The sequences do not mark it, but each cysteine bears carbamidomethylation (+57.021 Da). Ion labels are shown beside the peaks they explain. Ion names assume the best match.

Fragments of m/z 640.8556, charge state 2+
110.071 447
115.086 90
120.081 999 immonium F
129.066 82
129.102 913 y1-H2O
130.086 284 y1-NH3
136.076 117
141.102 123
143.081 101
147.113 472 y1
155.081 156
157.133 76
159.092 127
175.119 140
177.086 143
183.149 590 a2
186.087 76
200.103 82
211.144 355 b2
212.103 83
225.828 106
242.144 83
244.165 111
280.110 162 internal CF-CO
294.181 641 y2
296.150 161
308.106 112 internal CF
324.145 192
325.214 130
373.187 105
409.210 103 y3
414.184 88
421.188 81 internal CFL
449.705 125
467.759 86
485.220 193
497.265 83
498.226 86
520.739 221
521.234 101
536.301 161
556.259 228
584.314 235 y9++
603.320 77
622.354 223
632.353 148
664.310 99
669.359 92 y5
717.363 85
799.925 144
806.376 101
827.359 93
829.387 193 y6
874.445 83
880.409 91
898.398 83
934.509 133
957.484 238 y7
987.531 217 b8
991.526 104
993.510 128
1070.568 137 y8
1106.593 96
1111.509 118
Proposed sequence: LPIKCFLDFK
Est. probability: 99%
Mods: only the fixed ones; Elemental formula: C62H97N13O14S; Theoretical neutral mass: 1279.6999 Da; Residues the ladder does not order: F6-L7

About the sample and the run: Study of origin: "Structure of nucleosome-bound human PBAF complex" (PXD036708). Sample: Homo sapiens. Recorded for this sample: strain: Expi293F; material: purified recombinant PBAF complex bound to acetylated nucleosome; treatment: DSS cross-linking with ADP-BeF3. Digestion was done with trypsin. Run on Q Exactive, fragmented with HCD.